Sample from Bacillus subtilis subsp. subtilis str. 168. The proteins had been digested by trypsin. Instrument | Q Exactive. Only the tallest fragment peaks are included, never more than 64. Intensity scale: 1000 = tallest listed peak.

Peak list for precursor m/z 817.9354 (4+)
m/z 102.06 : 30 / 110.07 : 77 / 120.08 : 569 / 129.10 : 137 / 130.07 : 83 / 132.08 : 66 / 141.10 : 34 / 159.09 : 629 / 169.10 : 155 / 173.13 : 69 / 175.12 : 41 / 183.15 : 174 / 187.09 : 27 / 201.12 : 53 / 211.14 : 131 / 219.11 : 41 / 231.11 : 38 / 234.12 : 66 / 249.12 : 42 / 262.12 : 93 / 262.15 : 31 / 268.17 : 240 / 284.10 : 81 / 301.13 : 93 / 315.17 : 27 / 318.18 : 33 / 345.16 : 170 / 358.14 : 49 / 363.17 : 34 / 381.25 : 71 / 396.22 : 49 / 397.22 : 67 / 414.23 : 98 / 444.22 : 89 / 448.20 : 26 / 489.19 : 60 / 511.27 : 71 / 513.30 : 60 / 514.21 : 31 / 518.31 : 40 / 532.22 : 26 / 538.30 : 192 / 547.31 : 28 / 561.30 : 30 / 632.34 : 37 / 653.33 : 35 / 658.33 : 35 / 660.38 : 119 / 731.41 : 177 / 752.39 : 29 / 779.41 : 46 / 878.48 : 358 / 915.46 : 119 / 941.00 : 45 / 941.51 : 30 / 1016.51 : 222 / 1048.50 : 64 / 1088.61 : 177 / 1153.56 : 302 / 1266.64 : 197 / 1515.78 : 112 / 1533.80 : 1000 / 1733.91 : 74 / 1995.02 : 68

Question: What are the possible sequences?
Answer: ADKVVFAFPLWNFTVPAVLHTYVDYLSR [very strong, 99%]

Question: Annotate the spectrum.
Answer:
y13: 1533.80
imm W: 159.09
imm F: 120.08
b8: 878.48
y9: 1153.56
VPA internal: 268.17
y8: 1016.51
y10: 1266.64
y4: 538.30
b10: 1088.61
b7: 731.41
PL-CO internal: 183.15
NFT-H2O internal: 345.16
PA internal: 169.10
PL internal: 211.14
y7: 915.46
b6: 660.38
y13-H2O: 1515.78
b4: 414.23
NF internal: 262.12
WN internal: 301.13
imm H: 110.07
y15: 1733.91
PLWN internal: 511.27
PAVL internal: 381.25
TV-CO internal: 173.13
y17: 1995.02
PLW internal: 397.22
NF-CO internal: 234.12
b5: 513.30
TV internal: 201.12
b4-H2O: 396.22
y16++: 941.00
FT internal: 249.12
FA internal: 219.11
y1: 175.12
PAVLH internal: 518.31
FT-H2O internal: 231.11
PLWNF internal: 658.33
y5: 653.33
PA-CO internal: 141.10
NFT internal: 363.17
VFA internal: 318.18
y2: 262.15
y6: 752.39
b3: 315.17
WNF internal: 448.20

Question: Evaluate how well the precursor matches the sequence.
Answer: With a calculated m/z of 817.9353, the error comes to +0.1 ppm.

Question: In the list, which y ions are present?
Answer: y1, y2, y4, y5, y6, y7, y8, y9, y10, y13, y15, y16 and y17.

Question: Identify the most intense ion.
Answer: The peak at m/z 1533.80 comes from y13, that is, the last 13 residues (PAVLHTYVDYLSR), charge 1+.